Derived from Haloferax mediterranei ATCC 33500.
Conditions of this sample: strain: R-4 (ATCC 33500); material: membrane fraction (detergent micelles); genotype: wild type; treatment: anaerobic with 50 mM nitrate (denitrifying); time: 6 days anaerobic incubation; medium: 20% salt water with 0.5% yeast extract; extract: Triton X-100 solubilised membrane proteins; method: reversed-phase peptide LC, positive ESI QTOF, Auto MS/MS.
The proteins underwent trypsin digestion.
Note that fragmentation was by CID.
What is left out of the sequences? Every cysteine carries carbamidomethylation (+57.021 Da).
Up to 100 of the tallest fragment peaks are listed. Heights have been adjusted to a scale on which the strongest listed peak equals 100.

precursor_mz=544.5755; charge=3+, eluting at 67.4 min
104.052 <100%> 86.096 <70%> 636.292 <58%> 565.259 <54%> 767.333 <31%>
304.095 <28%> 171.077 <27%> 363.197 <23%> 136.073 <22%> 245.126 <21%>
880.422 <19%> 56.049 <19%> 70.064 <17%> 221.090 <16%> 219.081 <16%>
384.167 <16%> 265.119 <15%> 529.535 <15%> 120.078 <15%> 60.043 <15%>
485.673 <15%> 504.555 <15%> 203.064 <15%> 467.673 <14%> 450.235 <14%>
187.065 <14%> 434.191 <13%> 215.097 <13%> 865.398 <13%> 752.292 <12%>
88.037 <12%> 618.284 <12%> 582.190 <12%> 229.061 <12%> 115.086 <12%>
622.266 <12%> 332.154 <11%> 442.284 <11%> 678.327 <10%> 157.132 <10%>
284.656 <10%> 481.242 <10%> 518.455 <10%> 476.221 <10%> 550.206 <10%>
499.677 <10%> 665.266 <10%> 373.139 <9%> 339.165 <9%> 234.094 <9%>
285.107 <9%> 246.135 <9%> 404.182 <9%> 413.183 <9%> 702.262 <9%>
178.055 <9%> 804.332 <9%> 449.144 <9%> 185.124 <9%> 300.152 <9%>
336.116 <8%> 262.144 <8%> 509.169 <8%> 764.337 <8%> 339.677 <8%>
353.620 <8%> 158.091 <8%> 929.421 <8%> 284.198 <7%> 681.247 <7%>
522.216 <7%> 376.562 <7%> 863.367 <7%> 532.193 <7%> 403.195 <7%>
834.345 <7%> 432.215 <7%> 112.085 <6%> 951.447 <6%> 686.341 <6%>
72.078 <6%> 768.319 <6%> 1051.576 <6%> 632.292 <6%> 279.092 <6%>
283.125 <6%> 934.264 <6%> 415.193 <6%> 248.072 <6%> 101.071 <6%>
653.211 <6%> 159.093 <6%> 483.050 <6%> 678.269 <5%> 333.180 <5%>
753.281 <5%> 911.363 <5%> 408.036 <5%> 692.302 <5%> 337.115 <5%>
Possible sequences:
* DMGYDVALMADSTSR: 99%
Modified residues: none; Calculated monoisotopic mass: 1630.6967 Da; Mass error: +4.9 ppm; Intensity explained: 48%; Bonds covered: 9 of 14; Residues whose order the peaks leave open: D1-G3, Y4-D5, T13-R15
Fragment assignments:
- 60.043: immonium S
- 72.078: immonium V
- 86.096: immonium L/I
- 104.052: immonium M
- 136.073: immonium Y
- 158.091: y1-NH3
- 203.064: internal DS
- 219.081: a2
- 221.090: internal GY
- 229.061: b2-H2O
- 245.126: y2-NH3
- 284.198: internal VAL
- 304.095: b3
- 336.116: internal GYD
- 363.197: y3
- 384.167: y7^2
- 432.215: y4-H2O
- 449.144: b4-H2O
- 450.235: y4
- 565.259: y5
- 582.190: b5
- 618.284: y6-H2O
- 636.292: y6
- 681.247: b6
- 752.292: b7
- 767.333: y7
- 880.422: y8
- 951.447: y9